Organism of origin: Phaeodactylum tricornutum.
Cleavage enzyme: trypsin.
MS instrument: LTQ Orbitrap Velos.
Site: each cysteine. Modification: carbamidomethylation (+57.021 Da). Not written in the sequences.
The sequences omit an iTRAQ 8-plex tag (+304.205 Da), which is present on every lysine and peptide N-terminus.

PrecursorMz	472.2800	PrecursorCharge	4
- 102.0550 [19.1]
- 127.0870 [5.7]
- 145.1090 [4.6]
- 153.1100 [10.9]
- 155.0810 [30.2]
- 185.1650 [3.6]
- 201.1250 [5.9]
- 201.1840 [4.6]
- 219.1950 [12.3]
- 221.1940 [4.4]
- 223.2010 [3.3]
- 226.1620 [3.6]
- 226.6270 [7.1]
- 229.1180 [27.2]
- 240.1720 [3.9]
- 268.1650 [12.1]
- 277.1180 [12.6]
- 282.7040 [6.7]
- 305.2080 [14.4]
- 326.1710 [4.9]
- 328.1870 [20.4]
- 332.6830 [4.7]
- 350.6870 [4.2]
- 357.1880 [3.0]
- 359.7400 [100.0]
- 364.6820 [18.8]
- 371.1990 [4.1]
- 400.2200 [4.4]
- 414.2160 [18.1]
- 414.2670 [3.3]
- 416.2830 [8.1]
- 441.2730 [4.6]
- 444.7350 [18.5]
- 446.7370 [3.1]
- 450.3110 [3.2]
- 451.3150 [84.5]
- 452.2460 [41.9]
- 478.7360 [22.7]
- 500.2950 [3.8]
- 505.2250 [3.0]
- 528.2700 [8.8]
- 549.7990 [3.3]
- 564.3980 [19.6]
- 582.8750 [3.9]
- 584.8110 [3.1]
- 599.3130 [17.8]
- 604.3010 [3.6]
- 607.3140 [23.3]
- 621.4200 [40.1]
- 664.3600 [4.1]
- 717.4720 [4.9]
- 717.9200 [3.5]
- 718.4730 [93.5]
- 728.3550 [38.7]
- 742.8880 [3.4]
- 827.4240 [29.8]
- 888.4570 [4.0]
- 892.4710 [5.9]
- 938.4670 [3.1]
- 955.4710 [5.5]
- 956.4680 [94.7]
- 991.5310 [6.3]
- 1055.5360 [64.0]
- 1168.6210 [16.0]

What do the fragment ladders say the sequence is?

For precursor m/z 472.2800 and charge 4+: neutral mass 1885.091 Da.

Start at 19.018 (water plus a proton) and follow the y series from the C-terminus:
y1 451.3150: +432.2972 = K(+304.21)
y2 564.3980: +113.0830 = L/I
y3 621.4200: +57.0220 = G
y4 718.4730: +97.0530 = P
How far from the last y ion to MH+? 1167.63 = residues not identified by this step

For the b series, read from the N-terminus and start from a proton (1.007):
b1 452.2460: +451.2387 = M(+15.99) with the terminal +304.21
b2 599.3130: +147.0670 = F
b3 728.3550: +129.0420 = E
b4 827.4240: +99.0690 = V
b5 956.4680: +129.0440 = E
b6 1055.5360: +99.0680 = V
b7 1168.6210: +113.0850 = L/I

The matched peptide is M[Oxidation]FEVEVIPGLK, calculated mass 1885.084 Da. The ladders do not distinguish L from I.

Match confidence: 99%
Ions assigned: 451.32 [y1+]; 226.16 [y1++]; 564.40 [y2+]; 282.70 [y2++]; 621.42 [y3+]; 718.47 [y4+]; 359.74 [y4++]; 416.28 [y5++]; 717.92 [y10++]; 452.25 [b1+]; 599.31 [b2+]; 728.36 [b3+]; 827.42 [b4+]; 956.47 [b5+]; 1055.54 [b6+]; 1168.62 [b7+]; 664.36 [b3-CH4SO+]; 892.47 [b5-CH4SO+]; 991.53 [b6-CH4SO+]; 127.09 [internal PG-CO]; 155.08 [internal PG]; 229.12 [internal EV]; 268.17 [internal IPG]; 277.12 [internal FE]; 328.19 [internal VEV]; 505.23 [internal FEVE]; 102.06 [immonium E]